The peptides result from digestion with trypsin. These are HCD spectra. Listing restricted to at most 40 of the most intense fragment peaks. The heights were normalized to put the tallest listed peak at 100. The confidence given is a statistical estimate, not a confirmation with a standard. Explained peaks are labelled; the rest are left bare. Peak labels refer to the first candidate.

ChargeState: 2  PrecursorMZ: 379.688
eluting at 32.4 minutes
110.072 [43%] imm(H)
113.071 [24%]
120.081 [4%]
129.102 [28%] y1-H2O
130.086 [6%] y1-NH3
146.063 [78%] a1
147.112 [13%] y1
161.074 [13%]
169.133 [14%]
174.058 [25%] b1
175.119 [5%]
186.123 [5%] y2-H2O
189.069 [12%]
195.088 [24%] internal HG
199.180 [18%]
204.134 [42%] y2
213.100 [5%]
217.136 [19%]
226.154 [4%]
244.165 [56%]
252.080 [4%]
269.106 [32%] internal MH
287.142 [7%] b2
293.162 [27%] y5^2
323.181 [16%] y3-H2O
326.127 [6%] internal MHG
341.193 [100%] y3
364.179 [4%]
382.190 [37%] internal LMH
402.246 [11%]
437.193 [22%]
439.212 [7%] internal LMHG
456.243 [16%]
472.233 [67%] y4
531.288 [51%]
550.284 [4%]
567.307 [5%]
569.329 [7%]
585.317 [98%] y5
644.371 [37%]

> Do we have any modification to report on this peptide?
Yes, this peptide carries acetylation on the N-terminus.

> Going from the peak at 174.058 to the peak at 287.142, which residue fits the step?
Between the peaks lies a gap of 113.084, matching leucine or isoleucine (L/I), for which the residue mass is 113.084.

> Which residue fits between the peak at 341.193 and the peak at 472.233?
The spacing of 131.040 matches methionine (M), whose residue mass is 131.040.

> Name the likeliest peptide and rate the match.
[Acetyl]-MLMHGK (0.99)

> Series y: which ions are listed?
y1, y2, y3, y4 and y5.

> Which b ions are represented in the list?
b1 and b2.

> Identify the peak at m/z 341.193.
m/z: 341.193 | Ion: y3 | Description: the last 3 residues (HGK), charge 1+

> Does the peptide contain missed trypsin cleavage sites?
No missed cleavages.